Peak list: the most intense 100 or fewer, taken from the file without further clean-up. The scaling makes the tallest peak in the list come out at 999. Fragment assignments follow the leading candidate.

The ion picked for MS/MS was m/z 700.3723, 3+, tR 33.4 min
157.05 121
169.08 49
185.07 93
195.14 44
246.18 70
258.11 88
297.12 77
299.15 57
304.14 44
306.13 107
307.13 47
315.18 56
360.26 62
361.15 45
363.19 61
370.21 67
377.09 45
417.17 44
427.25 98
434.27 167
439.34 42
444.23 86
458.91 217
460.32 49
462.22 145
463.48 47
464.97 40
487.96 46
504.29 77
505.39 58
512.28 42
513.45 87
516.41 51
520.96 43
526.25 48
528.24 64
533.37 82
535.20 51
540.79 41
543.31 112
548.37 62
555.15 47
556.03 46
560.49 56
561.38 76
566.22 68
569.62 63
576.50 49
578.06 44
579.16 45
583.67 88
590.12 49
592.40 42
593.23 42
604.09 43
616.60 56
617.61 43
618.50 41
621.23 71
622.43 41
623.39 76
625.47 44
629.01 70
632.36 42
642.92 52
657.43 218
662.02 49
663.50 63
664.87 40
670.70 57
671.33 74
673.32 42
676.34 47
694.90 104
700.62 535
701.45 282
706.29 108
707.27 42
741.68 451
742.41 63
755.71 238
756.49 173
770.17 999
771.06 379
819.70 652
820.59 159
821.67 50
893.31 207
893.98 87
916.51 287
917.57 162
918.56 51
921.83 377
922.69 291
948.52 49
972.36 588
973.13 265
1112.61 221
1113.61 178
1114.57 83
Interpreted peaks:
m/z 157.05: b2
m/z 246.18: y2
m/z 258.11: b3
m/z 297.12: b4-H2O
m/z 315.18: b4
m/z 434.27: a5
m/z 444.23: b5-H2O
m/z 458.91: y8++
m/z 462.22: b5
m/z 504.29: y4
m/z 561.38: b6
m/z 592.40: b13++
m/z 706.29: y6
m/z 707.27: y6 M+1
m/z 741.68: y14++
m/z 770.17: y15++
m/z 819.70: y16++
m/z 893.31: y17++
m/z 916.51: y8
m/z 917.57: y8 M+1
m/z 921.83: y18++
m/z 972.36: y19++
m/z 1112.61: y10
m/z 1113.61: y10 M+1
Peptide: GVTGFVGPGSKPVPLSDEEVK 99%
Monoisotopic mass: 2098.0946 Da | Error: +0.2 ppm | Backbone bonds with an ion: 11 of 20 | From protein: Transcription termination/antitermination protein NusG (nusG, B8I5B4) | Protein positions: 86-106 | Taxon: Ruminiclostridium cellulolyticum | Measured neutral mass: 2098.095 Da | Residues the ladder does not order: G1-V2, P8-K11, P12-V13, P14-L15, S16-D17, V20-K21

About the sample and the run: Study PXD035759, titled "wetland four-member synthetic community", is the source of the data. Experimental condition: organism: Ruminiclostridium cellulolyticum + Desulfovibrio vulgaris + Methanospirillum hungatei + Methanosaeta concilii; strain: H10 + Hildenborough + JF-1 + GP6; material: cells (quad-culture cell pellet); medium: modified VM medium with 10 g/L cellulose. The digest was prepared with trypsin. Acquisition details: instrument LTQ Orbitrap Elite, fragmentation HCD. MS2 resolution: low (0.5 m/z tolerance).